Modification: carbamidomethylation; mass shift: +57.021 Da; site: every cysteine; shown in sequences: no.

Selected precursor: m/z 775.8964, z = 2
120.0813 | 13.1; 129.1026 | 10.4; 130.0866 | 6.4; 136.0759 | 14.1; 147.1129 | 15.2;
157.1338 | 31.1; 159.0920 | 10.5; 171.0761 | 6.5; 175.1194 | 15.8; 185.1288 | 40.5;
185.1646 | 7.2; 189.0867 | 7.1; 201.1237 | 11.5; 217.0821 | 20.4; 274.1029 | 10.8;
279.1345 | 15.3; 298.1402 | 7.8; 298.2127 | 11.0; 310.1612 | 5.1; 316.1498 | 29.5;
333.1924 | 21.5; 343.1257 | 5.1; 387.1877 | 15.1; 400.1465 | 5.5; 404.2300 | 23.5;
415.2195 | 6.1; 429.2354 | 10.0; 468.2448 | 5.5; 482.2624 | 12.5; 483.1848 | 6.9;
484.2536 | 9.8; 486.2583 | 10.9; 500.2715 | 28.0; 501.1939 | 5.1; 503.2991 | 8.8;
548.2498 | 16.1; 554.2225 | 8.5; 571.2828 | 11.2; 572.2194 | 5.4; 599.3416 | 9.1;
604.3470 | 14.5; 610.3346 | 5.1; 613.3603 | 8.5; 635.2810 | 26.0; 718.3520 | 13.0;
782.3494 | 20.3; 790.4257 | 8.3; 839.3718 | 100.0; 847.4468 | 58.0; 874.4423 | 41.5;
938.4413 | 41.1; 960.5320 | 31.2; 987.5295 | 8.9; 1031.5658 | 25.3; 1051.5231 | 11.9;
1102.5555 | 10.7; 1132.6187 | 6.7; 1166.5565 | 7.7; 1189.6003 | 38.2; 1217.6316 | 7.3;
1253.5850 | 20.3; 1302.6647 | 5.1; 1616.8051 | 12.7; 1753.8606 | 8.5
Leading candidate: AIISDLVGFSPM[+15.9949]ER (prob. 99%)
Modified residues: oxidation on M12
Formula: C68H111N17O22S
Calculated mass: 1549.7810 Da
Matched intensity: 53%
Annotation:
* 120.08 = immonium F
* 157.13 = a2
* 175.12 = y1
* 185.13 = b2
* 298.14 = int ISD-18
* 298.21 = b3
* 316.15 = int ISD
* 415.22 = int SDLV
* 429.24 = int IISD
* 482.26 = b5-18
* 484.25 = y4-64
* 500.27 = b5
* 548.25 = y4
* 571.28 = y5-64
* 613.36 = b6
* 635.28 = y5
* 718.35 = y6-64
* 782.35 = y6
* 839.37 = y7
* 874.44 = y8-64
* 938.44 = y8
* 987.53 = y9-64
* 1051.52 = y9
* 1102.56 = y10-64
* 1166.56 = y10
* 1253.59 = y11
* 1302.66 = y12-64

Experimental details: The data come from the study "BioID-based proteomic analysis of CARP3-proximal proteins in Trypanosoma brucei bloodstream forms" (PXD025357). The biological material was derived from Trypanosoma brucei. Conditions of this sample: material: cells; time: bloodstream form. Digestion of the proteins employed trypsin. The instrument used was Q Exactive. Charge deconvolution was applied to those fragments whose charge was readable.